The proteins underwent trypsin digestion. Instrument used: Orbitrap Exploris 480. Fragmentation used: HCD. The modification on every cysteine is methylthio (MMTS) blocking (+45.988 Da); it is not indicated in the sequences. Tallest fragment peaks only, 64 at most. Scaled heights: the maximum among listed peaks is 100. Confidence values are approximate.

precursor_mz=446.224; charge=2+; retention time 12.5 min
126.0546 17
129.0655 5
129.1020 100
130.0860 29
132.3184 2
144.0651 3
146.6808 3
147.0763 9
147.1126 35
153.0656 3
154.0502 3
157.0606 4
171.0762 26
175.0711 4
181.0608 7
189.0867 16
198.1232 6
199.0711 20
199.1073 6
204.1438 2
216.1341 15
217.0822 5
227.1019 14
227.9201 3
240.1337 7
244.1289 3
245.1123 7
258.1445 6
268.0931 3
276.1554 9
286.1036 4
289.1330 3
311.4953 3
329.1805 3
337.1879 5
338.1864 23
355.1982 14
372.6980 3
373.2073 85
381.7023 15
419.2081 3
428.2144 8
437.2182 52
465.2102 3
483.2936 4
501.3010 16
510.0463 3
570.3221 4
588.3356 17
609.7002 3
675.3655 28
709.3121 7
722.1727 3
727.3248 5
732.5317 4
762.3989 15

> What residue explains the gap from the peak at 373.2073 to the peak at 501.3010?
The separation is 128.0937, consistent with lysine (K) at residue mass 128.0950.

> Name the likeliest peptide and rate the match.
1. ESSSKPEK, 0.99

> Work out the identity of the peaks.
129.1020 y1-H2O+, 373.2073 y3+, 437.2182 precursor-H2O++, 147.1126 y1+, 130.0860 y1-NH3+, 675.3655 y6+, 338.1864 y6++, 199.0711 b2-H2O+, 588.3356 y5+, 189.0867 a2+, 501.3010 y4+, 381.7023 y7++, 216.1341 internal SK, 762.3989 y7+, 227.1019 internal PE, 355.1982 y3-H2O+, 147.0763 internal SS-CO, 276.1554 y2+, 258.1445 y2-H2O+, 199.1073 internal PE-CO, 198.1232 internal SK-H2O, 727.3248 b7-H2O+, 217.0822 b2+, 175.0711 internal SS, 483.2936 y4-H2O+, 286.1036 b3-H2O+, 157.0606 internal SS-H2O, 570.3221 y5-H2O+, 372.6980 y7-H2O++, 329.1805 y6-H2O++